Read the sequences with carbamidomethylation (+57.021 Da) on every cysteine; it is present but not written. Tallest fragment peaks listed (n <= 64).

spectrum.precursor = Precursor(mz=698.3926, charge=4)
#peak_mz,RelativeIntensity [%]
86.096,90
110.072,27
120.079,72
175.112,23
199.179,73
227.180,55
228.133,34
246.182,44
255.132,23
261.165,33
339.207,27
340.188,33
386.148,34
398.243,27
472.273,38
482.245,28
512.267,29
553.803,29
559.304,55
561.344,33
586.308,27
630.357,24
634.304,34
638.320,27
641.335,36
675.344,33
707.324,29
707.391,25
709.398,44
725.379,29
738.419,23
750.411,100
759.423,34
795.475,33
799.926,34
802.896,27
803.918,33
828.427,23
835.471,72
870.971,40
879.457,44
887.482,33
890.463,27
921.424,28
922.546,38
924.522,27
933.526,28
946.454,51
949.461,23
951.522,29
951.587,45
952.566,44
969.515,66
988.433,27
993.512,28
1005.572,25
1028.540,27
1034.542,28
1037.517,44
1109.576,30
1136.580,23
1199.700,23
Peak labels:
- y2, 246.182
- y4, 472.273
- y5, 559.304
- y7, 759.423
- y8, 887.482
- y9, 1034.542
- y10(2+), 586.308
- y14(2+), 799.926
- y16(2+), 870.971
- b2, 227.180
- b8, 795.475
- y11-H2O(2+), 641.335
- b10-H2O, 933.526
- a2, 199.179
- int. AGV, 228.133
- int. IEP, 340.188
- Imm-L/I, 86.096
- Imm-H, 110.072
- Imm-F, 120.079
Possible peptides: {"LLIEPTAGVGVAAVLSQHFQTVSPEVK": "90%"}
Modified residues: none
Theoretical neutral mass: 2789.5327 Da
Precursor mass error: +3.1 ppm
Intensity explained: 36%
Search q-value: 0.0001
Protein's organism: Homo sapiens
Precursor neutral mass: 2789.541 Da

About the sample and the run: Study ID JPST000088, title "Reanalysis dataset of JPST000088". The sample was sourced from Homo sapiens. Digestion enzyme: trypsin. Spectra were acquired on TripleTOF 5600.